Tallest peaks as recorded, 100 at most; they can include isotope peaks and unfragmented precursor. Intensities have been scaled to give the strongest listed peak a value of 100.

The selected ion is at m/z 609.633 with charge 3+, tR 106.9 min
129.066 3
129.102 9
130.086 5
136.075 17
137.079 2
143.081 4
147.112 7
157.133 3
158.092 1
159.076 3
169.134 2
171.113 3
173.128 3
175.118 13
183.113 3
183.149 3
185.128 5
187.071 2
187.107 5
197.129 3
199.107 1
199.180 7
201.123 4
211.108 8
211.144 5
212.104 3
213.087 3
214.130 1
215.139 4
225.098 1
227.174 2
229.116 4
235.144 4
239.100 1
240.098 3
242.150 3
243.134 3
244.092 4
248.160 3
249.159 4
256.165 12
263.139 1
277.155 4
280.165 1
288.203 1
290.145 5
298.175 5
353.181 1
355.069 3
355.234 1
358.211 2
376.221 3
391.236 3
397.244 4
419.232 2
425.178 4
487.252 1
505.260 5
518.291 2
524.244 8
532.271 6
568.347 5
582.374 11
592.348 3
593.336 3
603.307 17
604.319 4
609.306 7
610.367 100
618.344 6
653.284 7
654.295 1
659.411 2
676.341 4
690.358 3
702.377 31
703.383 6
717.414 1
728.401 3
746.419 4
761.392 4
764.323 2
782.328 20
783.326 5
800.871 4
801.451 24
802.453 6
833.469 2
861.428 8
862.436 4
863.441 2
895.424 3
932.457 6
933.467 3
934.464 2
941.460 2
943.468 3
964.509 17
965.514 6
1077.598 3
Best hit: HSQ[Deamidated]AVEELADQLEQTK
Estimated confidence: fairly high
Close rivals: none
Modifications: deamidation on Q3; Calculated monoisotopic mass: 1825.8694 Da; Matched intensity: 20%; Neutral mass: 1825.877 Da; Stretches of unproven order: H1-S2, Q3-A4, D10-Q11
Peaks accounted for: y1-H2O+ at 129.102, y1-NH3+ at 130.086, y1+ at 147.112, b2+ at 225.098, y2+ at 248.160, y3-H2O+ at 358.211, y3+ at 376.221, b4+ at 425.178, y4-H2O+ at 487.252, y4+ at 505.260, b5+ at 524.244, y5+ at 618.344, b6+ at 653.284, y6-H2O+ at 728.401, b7-H2O+ at 764.323, b7+ at 782.328, b7+ isotope at 783.326, y7+ at 861.428, y7+ isotope at 862.436, y7+ 2nd isotope at 863.441, b8+ at 895.424, y8+ at 932.457, y8+ isotope at 933.467, y8+ 2nd isotope at 934.464

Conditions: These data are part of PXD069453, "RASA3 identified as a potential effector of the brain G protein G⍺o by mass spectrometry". Taxonomy: Mus musculus. The digest was prepared with trypsin. Spectra from Q Exactive Plus, fragmentation method HCD.